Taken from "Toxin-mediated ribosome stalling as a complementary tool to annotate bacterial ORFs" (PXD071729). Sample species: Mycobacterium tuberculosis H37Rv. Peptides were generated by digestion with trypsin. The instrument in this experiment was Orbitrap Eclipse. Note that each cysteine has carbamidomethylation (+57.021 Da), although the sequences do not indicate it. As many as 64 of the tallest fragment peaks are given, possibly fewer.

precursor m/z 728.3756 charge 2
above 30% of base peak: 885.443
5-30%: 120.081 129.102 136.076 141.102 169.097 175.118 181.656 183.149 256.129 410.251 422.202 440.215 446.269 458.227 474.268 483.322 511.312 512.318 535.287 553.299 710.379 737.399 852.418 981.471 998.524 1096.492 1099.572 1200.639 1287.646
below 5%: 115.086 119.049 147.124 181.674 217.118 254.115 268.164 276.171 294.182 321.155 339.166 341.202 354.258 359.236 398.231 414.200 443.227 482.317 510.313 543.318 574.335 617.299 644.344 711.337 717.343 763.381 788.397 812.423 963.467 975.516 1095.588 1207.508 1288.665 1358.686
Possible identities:
- PASTTLPAGADLADR (prob. 99%)
Mods: none
Theoretical neutral mass: 1454.7365 Da
Backbone bonds with an ion: 11 of 14
Observed mass: 1454.737 Da
Residues the ladder does not order: G9-D11, A13-D14
Labelled peaks:
885.443,y9
175.118,y1
998.524,y10
440.215,b5-H2O
256.129,b3
1099.572,y11
474.268,y4
1287.646,y13
169.097,b2
141.102,a2
553.299,b6-H2O
458.227,b5
1200.639,y12
339.166,b4-H2O
717.343,y7
788.397,y8
1095.588,b12
1358.686,y14
443.227,y9^2